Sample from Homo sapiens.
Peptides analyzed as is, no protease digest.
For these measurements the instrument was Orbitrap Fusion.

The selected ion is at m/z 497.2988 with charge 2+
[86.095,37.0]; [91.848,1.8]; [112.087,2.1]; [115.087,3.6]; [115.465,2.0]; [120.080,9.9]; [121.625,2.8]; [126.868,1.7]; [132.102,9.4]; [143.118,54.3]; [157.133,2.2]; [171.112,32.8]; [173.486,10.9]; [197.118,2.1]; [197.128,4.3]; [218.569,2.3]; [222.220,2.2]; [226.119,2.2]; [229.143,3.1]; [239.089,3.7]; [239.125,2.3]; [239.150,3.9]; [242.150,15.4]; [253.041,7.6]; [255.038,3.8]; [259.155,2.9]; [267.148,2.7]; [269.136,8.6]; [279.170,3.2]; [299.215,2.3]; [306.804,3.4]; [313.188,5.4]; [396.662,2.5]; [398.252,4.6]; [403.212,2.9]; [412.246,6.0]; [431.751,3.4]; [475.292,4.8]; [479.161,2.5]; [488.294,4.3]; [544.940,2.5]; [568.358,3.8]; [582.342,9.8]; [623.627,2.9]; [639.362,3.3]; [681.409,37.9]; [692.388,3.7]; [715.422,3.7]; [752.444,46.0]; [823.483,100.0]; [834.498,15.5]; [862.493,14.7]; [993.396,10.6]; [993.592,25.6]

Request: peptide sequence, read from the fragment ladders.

Converting the precursor at m/z 497.2988 (2+) to neutral mass gives 992.583 Da.

y-ion series, C-terminus onward, starting at 19.018 (water plus a proton):
y1 132.102: +113.084 = L/I
y2 279.170: +147.068 = F
y4 582.342: +303.172 = a gap, perhaps F + R
y5 681.409: +99.067 = V
y6 752.444: +71.035 = A
y7 823.483: +71.039 = A
End of the y ladder to MH+: 170.11 = a gap, perhaps A + V, or G + L/I

b-ion series, N-terminus onward, starting at 1.007 (a proton):
b2 171.112: +170.105 = a gap, perhaps A + V, or G + L/I
b3 242.150: +71.038 = A
b4 313.188: +71.038 = A
b6 568.358: +255.170 = a gap, perhaps R + V
b7 715.422: +147.064 = F
b8 862.493: +147.071 = F
Taking water and the last b ion from MH+ leaves 113.09 = L/I

b 568.358 plus y 582.342 differs from the neutral mass plus two protons by 156.10 = R

These steps get as far as [gap 170.105]AAVRFFL, leaving the gaps open. Each L may be isoleucine.

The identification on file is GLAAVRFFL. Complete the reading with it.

GL accounts for the 170.105 gap (calc. 170.106).
The peptide's calculated mass is 992.581 Da.

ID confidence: 99%
What each peak is: 86.095 [immonium L/I], 112.087 [immonium R-NH3], 120.080 [immonium F], 132.102 [y1], 143.118 [a2], 171.112 [b2], 242.150 [b3], 279.170 [y2], 313.188 [b4], 398.252 [internal-AAVR], 412.246 [y7++], 431.751 [b8++], 488.294 [p-H2O++], 568.358 [b6], 582.342 [y4], 681.409 [y5], 715.422 [b7], 752.444 [y6], 823.483 [y7], 834.498 [a8], 862.493 [b8], 993.592 [p]